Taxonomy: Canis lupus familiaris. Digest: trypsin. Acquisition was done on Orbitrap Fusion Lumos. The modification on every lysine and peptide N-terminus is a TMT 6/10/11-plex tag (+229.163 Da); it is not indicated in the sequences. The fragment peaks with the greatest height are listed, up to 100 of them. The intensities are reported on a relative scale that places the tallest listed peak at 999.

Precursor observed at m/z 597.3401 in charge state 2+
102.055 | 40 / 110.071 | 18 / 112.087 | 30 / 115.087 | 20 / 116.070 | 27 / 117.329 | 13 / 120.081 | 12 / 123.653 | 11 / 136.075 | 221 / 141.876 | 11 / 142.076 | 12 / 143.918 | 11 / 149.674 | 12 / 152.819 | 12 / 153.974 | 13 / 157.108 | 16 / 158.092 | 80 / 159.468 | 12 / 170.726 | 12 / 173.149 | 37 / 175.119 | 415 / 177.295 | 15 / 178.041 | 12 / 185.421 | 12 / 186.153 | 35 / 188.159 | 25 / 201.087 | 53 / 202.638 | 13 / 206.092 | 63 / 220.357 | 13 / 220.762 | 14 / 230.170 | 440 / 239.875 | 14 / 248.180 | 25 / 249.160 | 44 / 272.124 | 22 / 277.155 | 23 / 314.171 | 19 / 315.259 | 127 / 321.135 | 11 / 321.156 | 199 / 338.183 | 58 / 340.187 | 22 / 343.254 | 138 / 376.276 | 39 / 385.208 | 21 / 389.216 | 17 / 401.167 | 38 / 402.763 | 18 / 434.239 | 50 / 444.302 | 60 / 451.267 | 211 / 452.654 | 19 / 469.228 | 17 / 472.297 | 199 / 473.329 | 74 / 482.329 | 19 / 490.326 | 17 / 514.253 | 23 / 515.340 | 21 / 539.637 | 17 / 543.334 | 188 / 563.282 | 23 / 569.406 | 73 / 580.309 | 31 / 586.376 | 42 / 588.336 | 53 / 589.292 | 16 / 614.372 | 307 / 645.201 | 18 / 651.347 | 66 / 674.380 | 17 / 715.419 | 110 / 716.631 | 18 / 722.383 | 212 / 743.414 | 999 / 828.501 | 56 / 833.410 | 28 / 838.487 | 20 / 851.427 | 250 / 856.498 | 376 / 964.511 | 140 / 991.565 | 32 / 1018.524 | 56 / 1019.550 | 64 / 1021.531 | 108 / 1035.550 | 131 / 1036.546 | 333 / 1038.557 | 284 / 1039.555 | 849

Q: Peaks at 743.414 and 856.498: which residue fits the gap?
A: The gap is 113.084, which matches leucine or isoleucine (L/I), residue mass 113.084.

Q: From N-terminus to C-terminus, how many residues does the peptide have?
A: The peptide is 8 residues long.

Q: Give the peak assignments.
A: 175.12 [y1], 338.18 [y2], 451.27 [y3], 580.31 [y4], 651.35 [y5], 722.38 [y6], 851.43 [y7], 343.25 [b1], 472.30 [b2], 543.33 [b3], 614.37 [b4], 743.41 [b5], 856.50 [b6], 157.11 [y1-H2O], 158.09 [y1-NH3], 321.16 [y2-NH3], 434.24 [y3-NH3], 563.28 [y4-NH3], 833.41 [y7-H2O], 838.49 [b6-H2O], 315.26 [a1], 444.30 [a2], 515.34 [a3], 586.38 [a4], 715.42 [a5], 828.50 [a6], 588.34 [p-H2O^2], 201.09 [internal-EA], 249.16 [internal-LY-CO], 272.12 [internal-EAA], 277.16 [internal-LY], 314.17 [internal-AEL], 385.21 [internal-AAEL], 401.17 [internal-EAAE], 102.06 [immonium E], 112.09 [immonium R-NH3], 136.08 [immonium Y], 230.17 [tag ion]

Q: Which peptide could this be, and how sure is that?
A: LEAAELYR
Match confidence: very high
Other possibilities: n/a